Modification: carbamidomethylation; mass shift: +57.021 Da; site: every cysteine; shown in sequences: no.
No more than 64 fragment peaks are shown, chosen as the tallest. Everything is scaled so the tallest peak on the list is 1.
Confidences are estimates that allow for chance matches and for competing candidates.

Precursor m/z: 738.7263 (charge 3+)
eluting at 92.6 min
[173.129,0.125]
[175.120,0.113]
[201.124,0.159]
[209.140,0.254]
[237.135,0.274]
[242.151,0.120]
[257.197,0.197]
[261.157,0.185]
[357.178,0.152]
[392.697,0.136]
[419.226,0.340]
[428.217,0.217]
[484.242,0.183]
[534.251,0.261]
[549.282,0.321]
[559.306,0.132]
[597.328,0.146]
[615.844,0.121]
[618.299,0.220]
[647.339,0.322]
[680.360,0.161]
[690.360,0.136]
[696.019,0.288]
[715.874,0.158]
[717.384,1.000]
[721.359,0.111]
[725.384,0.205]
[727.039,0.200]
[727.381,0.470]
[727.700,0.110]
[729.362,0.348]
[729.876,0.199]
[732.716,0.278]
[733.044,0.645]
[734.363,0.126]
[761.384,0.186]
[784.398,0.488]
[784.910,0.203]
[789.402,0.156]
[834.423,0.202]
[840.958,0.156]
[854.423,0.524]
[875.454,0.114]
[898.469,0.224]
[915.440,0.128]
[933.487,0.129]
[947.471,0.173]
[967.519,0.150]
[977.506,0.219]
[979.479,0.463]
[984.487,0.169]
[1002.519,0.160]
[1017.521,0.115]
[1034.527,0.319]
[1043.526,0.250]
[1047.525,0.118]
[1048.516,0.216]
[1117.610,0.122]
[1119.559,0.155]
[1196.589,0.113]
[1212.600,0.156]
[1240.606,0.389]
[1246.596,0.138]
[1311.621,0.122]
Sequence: KKLEM[Oxidation]DLKDLEAHIDSANK (confidence 0.99)
PTMs: oxidation on M5; Chemical formula: C94H160N26O33S; Calculated monoisotopic mass: 2213.1362 Da; Bond coverage: 14 of 18; Protein match: Myosin-9 (MYH9, P35579); Residues: 1613-1631; Species: Homo sapiens; Neutral mass: 2213.157 Da
Ion assignments:
261.157,y2
419.226,y4
534.251,y5
647.339,y6
784.398,y7
392.697,y7²⁺
428.217,y8²⁺
984.487,y9
549.282,y10²⁺
1212.600,y11
727.381,y13²⁺
784.910,y14²⁺
979.479,y17²⁺
1043.526,y18²⁺
696.019,y18³⁺
257.197,b2
761.384,b6
1117.610,b9
559.306,b9²⁺
615.844,b10²⁺
680.360,b11²⁺
715.874,b12²⁺
840.958,b14²⁺
898.469,b15²⁺
977.506,b17²⁺
1034.527,b18²⁺
933.487,b16-NH3²⁺
717.384,p-CH4SO³⁺
732.716,p-H2O³⁺
733.044,p-NH3³⁺

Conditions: Origin (species): Homo sapiens. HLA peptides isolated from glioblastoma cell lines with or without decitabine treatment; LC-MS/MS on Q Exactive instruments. Experimental condition: material: glioblastoma cell line cells. Fragmentation mode: HCD.